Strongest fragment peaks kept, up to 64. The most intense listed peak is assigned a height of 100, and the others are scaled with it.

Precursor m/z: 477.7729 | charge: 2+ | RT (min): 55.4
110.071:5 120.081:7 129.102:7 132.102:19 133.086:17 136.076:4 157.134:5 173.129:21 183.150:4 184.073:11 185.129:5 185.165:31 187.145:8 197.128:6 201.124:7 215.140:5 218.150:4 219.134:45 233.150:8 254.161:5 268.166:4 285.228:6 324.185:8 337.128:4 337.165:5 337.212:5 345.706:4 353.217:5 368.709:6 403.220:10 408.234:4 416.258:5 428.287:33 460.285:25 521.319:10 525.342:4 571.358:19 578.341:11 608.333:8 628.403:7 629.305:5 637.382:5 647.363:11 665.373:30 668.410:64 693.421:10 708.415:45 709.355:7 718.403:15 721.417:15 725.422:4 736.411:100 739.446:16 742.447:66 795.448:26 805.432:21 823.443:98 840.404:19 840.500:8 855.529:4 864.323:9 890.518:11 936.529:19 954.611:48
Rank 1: RPPGLGSASL
Confidence: near certain
Competing matches: -
Formula: C41H71N13O13 | Cleavages seen: 7 of 9 | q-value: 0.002 | Protein: Forkhead box protein P4 (FOXP4, Q8IVH2) | Organism: Homo sapiens | Stretches of unproven order: R1-P2, P3-G4
Explained peaks: 132.10 = y_1 | 219.13 = y_2 | 254.16 = b_2 | 408.23 = b_4 | 521.32 = b_5 | 578.34 = b_6 | 665.37 = b_7 | 736.41 = b_8 | 368.71 = b_8^2 | 823.44 = b_9 | 201.12 = y_2-H2O | 647.36 = b_7-H2O | 324.19 = b_7-H2O^2 | 718.40 = b_8-H2O | 805.43 = b_9-H2O | 403.22 = b_9-H2O^2 | 637.38 = a_7 | 708.42 = a_8 | 795.45 = a_9 | 268.17 = int. PGL

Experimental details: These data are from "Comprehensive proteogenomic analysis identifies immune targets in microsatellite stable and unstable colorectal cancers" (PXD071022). The analysed material came from Homo sapiens. Experimental condition: material: primary tumor tissue (colon); clinical group: gastrointestinal stromal tumor; extract: HLA class I peptides (W6/32 immunoprecipitation). The peptides were not produced by a protease digestion step. Analysis was carried out on Orbitrap Ascend.